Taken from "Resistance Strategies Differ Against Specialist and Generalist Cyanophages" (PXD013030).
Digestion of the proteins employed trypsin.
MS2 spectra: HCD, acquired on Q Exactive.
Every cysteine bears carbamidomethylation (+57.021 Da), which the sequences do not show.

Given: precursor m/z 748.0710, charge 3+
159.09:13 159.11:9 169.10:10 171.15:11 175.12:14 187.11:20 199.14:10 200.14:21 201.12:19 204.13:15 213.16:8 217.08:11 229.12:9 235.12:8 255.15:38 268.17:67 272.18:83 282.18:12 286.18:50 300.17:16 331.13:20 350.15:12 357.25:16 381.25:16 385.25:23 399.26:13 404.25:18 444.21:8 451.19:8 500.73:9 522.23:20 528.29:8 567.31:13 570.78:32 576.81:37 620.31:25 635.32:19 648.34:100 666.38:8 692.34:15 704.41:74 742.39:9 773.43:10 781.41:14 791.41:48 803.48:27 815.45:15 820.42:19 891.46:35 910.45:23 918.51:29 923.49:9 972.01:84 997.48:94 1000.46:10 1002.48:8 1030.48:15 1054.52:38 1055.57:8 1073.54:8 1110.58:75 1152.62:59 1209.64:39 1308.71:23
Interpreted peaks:
y1 +R 175.12
y6 704.41
y7 +V 803.48
y8 +D 918.51
y9 +H 1055.57
y9++ 528.29
y10 +P 1152.62
y10++ 576.81
y12 +GV 1308.71
y15++ +HAI 815.45
y18++ +P(ox)AE 972.01
y18+++ 648.34
b2 +WI 300.17
a2 272.18
prec-NH3+++ 742.39
PHD internal 350.15
P(ox)AEH internal 451.19
P(ox)AEHA internal 522.23
P(ox)AEHAI internal 635.32
imm. W 159.09
First choice: WIP(ox)AEHAIGVPHDVPVLGYR
Match confidence: 0.25
Alternatives: WIPAEH(ox)AIGVPHDVPVLGYR (confidence 0.10); anything else (confidence 0.65)
Precursor neutral mass: 2241.191 Da